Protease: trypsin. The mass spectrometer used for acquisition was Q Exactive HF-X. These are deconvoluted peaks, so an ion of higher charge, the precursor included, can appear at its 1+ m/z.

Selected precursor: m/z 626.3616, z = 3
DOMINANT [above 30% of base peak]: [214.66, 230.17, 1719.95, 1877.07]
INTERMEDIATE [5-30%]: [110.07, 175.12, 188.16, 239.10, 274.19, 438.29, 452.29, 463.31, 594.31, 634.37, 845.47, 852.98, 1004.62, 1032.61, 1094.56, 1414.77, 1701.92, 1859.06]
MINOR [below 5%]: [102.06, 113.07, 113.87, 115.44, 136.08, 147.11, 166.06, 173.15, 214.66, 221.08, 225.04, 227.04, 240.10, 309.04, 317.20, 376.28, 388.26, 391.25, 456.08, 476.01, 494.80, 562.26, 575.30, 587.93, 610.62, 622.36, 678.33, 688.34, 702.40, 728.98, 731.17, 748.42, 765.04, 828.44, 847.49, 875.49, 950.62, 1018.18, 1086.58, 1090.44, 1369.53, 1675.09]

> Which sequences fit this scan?
[TMT6plex]-STK[TMT6plex]QEPNGNSK[TMT6plex] (very high, 99%)

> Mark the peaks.
- prec, 1877.07
- cleaved tag, 230.17
- y6, 845.47
- b5, 1032.61
- a5, 1004.62
- y4, 634.37
- b4^2, 452.29
- b9, 1414.77
- y2, 463.31
- y5, 748.42
- b1, 317.20
- y1, 376.28
- y6-17, 828.44
- b3^2, 388.26
- immonium E, 102.06
- b7^2, 622.36

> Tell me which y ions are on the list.
y1, y2, y4, y5 and y6.

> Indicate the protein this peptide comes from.
Transmembrane protein 87A (TMEM87A, Q8NBN3), residues 499 to 509.

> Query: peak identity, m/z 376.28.
The identity of the m/z 376.28 peak is y1: the last residue (K), charge 1+.